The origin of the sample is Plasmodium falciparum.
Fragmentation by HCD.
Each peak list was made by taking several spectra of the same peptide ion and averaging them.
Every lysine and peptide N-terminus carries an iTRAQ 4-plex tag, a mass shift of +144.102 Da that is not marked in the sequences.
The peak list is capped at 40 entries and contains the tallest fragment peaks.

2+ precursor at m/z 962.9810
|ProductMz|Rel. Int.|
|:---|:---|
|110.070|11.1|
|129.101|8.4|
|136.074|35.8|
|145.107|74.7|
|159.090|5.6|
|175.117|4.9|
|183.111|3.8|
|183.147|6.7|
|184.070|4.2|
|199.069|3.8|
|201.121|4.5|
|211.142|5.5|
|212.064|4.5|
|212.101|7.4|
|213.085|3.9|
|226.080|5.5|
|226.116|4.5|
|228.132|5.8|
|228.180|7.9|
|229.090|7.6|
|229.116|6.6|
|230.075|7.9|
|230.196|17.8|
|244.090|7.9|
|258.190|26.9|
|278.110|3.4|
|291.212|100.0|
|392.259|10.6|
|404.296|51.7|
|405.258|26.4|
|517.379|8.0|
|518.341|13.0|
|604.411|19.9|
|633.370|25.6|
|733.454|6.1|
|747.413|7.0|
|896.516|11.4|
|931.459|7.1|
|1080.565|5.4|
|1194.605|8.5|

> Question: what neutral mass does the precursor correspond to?
1923.947 Da; that is (m/z − 1.00728) times 2.

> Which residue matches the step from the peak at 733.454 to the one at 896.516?
The peaks are 163.062 apart, matching tyrosine (Y) with residue mass 163.063.

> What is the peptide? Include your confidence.
* IFLDNS(ph)DYESILK (confidence 99%)

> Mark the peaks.
291.212 [y1+], 404.296 [y2+], 517.379 [y3+], 604.411 [y4+], 733.454 [y5+], 896.516 [y6+], 258.190 [b1+], 405.258 [b2+], 518.341 [b3+], 633.370 [b4+], 747.413 [b5+], 1080.565 [y8-H3PO4+], 1194.605 [y9-H3PO4+], 931.459 [b7-H3PO4+], 230.196 [a1+], 183.111 [SI-H2O internal], 201.121 [SI internal], 229.116 [LD internal], 230.075 [DN internal], 136.074 [Y immonium], 145.107 [tag ion]

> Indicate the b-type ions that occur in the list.
b1, b2, b3, b4 and b5.

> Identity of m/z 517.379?
The ion at m/z 517.379 is y3+, corresponding to the last 3 residues (ILK), charge 1+.

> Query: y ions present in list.
y1, y2, y3, y4, y5 and y6.